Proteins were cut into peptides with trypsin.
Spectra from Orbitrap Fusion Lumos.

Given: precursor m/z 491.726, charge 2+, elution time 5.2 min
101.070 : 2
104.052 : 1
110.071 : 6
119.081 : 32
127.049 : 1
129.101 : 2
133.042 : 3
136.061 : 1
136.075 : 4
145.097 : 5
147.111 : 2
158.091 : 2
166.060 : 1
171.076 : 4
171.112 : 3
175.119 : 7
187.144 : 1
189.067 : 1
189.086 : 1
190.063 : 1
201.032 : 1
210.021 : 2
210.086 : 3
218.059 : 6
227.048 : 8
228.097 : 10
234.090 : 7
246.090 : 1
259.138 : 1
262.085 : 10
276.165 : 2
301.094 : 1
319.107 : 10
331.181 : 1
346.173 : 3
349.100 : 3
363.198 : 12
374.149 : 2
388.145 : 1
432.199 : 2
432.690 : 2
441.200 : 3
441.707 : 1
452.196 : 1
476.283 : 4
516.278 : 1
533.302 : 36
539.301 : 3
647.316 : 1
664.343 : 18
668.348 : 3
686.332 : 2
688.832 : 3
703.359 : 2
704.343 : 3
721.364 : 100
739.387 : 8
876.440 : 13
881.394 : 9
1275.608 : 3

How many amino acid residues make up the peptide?
It contains 9 residues.

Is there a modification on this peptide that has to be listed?
Yes, it carries carbamidomethylation on C2.

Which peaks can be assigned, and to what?
y1 +R at 175.119, y2 +T at 276.165, y3 +S at 363.198, y4 +I at 476.283, y5 +G at 533.302, y6 +M at 664.343, y7 +G at 721.364, y8 +C(cam) at 881.394, y8^2 at 441.200, b2 +TC(cam) at 262.085, b3 +G at 319.107, y1-NH3 at 158.091, y2-NH3 at 259.138, y3-NH3 at 346.173, y5-NH3 at 516.278, y6-NH3 at 647.316, y7-H2O at 703.359, y7-NH3 at 704.343, y8-H2O^2 at 432.199, y8-NH3^2 at 432.690, b3-H2O at 301.094, a2 at 234.090, int. ST-H2O at 171.076, int. GI at 171.112, int. GM at 189.067, int. ST at 189.086, int. C(cam)G-CO at 190.063, int. C(cam)G at 218.059, int. GMG at 246.090, int. C(cam)GM at 349.100, imm. M at 104.052, imm. C(cam) at 133.042

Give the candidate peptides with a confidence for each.
TC(cam)GMGISTR
Confidence: very strong, 99%
Next best: none